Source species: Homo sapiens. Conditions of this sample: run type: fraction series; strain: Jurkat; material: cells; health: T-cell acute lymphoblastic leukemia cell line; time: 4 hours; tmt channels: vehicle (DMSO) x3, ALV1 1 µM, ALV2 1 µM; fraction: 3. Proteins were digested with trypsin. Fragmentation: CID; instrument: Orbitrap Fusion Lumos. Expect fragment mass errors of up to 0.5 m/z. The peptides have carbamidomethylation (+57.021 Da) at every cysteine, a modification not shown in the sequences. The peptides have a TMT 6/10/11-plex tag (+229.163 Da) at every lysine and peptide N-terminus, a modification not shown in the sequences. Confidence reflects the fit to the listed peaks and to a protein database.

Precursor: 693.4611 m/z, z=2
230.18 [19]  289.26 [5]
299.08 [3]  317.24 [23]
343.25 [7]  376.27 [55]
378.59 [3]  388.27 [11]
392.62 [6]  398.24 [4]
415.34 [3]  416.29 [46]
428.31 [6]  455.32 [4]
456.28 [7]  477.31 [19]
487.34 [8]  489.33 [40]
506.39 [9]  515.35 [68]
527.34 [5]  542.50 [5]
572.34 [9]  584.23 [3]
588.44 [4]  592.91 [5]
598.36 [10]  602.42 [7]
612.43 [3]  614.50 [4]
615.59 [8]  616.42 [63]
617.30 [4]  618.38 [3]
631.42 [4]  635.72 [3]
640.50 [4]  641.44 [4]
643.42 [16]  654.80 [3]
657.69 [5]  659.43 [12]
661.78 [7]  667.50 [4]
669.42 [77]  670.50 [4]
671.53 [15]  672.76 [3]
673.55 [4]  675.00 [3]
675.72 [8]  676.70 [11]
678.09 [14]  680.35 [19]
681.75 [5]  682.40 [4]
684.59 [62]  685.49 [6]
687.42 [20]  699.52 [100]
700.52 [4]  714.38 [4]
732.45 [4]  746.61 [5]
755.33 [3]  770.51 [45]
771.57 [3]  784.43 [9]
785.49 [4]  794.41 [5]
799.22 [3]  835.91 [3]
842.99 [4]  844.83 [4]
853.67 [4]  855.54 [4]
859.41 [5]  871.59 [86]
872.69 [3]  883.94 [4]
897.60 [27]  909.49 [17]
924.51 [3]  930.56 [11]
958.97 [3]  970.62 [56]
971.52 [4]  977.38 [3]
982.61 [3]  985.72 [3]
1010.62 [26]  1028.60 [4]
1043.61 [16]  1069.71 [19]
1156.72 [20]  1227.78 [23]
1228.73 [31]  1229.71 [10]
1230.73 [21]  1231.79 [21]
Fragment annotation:
376.27: y1+
489.33: y2+
602.42: y3+
699.52: y4+
770.51: y5+
871.59: y6+
970.62: y7+
1069.71: y8+
317.24: b1+
416.29: b2+
515.35: b3+
616.42: b4+
687.42: b5+
784.43: b6+
897.60: b7+
1010.62: b8+
853.67: y6-H2O+
398.24: b2-H2O+
598.36: b4-H2O+
669.42: b5-H2O+
289.26: a1+
388.27: a2+
487.34: a3+
588.44: a4+
659.43: a5+
982.61: a8+
684.59: prec-H2O++
617.30: b4+ isotope
670.50: b5-H2O+ isotope
700.52: y4+ isotope
771.57: y5+ isotope
785.49: b6+ isotope
872.69: y6+ isotope
971.52: y7+ isotope
Best candidate: SVVTAPIIK
Conf.: confident, 99%
Modifications: only the fixed ones
Formula: C59[13C]8H118N12[15N]2O16
Calculated monoisotopic mass: 1384.9059 Da
Intensity explained: 64%
Bond coverage: 8 of 8
From protein: Nuclear factor related to kappa-B-binding protein (NFRKB, Q6P4R8)
Species: Homo sapiens
Stretches of unproven order: none